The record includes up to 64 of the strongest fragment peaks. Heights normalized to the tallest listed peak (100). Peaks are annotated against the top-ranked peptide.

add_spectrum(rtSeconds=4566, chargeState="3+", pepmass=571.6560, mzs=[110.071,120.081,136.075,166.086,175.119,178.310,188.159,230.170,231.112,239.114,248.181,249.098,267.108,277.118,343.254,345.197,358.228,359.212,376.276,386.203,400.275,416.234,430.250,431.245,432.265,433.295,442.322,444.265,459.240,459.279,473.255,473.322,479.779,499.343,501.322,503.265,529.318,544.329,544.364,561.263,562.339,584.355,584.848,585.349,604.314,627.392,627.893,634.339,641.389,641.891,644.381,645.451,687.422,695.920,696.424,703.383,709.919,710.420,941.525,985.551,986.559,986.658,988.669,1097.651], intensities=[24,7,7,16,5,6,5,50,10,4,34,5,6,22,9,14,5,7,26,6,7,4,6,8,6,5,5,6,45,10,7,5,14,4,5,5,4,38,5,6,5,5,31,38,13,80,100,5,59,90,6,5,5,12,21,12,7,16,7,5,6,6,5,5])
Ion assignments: y1 +F (166.086), b1 +[+229.1629]-E (359.212), b2 +G (416.234), b3 +S (503.265), b4 +T (604.314), b5 +V (703.383), b7++ +VR (479.779), b9++ +PL (584.848), b10++ +L (641.389), b11++ +H (709.919), y2-H2O (277.118), b7-NH3 (941.525), immonium H (110.071), immonium F (120.081), whole tag (230.170), b9++ isotope (585.349), b10++ isotope (641.891)
Peptide matches:
1) [+229.1629]-EGSTVVRPLLHEF, almost certain
Modifications: a TMT 6/10/11-plex tag on the N-terminus; Chemical formula: C75[13C]4H126N19[15N]O22; Theoretical neutral mass: 1711.9460 Da; Error: +0.1 ppm; Matched intensity: 40%; Backbone bonds with an ion: 10 of 12; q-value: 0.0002; Source protein: Sucrase-isomaltase, intestinal (Mgam, A0A571BF69); Precursor neutral mass: 1711.946 Da; Stretches of unproven order: V6-R7, P8-L9

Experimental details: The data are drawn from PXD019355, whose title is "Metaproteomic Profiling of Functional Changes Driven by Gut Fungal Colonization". Biological source: Mus musculus. The sample was digested using trypsin. Data were collected with HCD fragmentation on Orbitrap Fusion Lumos.